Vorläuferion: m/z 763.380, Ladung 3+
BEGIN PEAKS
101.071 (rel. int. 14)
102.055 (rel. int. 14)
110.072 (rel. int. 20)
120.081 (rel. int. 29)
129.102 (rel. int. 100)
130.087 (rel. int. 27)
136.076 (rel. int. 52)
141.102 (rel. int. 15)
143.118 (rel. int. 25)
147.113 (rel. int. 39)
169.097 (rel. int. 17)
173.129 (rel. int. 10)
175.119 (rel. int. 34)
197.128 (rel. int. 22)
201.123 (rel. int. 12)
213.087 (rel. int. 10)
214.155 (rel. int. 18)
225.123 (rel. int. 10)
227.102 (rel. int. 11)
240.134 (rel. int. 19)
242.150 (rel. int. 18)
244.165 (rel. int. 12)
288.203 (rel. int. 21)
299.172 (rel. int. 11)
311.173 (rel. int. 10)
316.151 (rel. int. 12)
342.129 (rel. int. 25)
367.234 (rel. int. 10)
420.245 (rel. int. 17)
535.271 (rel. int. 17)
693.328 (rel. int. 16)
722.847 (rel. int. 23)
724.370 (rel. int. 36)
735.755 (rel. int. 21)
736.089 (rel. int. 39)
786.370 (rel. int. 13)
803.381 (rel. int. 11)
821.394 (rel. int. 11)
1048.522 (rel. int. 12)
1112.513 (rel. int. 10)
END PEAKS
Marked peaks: 101.071 (Q immonium); 102.055 (E immonium); 129.102 (y1-H2O+); 130.087 (y1-NH3+); 147.113 (y1+); 316.151 (b3+); 420.245 (y4+); 535.271 (y5+); 693.328 (y7+); 803.381 (y8-H2O+); 821.394 (y8+)
Proposed peptides:
#1 SDILKDPPSEANSIQSAN(deam)ATTK, probability 90%
Mods: deamidation on N18; Molecular formula: C95H158N26O39; Theoretical neutral mass: 2287.1179 Da; Matched intensity: 33%; Bonds covered: 6 of 21

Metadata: organism=Homo sapiens. Recorded for this sample: material: peripheral blood mononuclear cells; treatment: untreated control; extract: nuclear proteins; method: Q Exactive LC-MS/MS. The protein sample was treated with trypsin for digestion. The fragmentation method was HCD.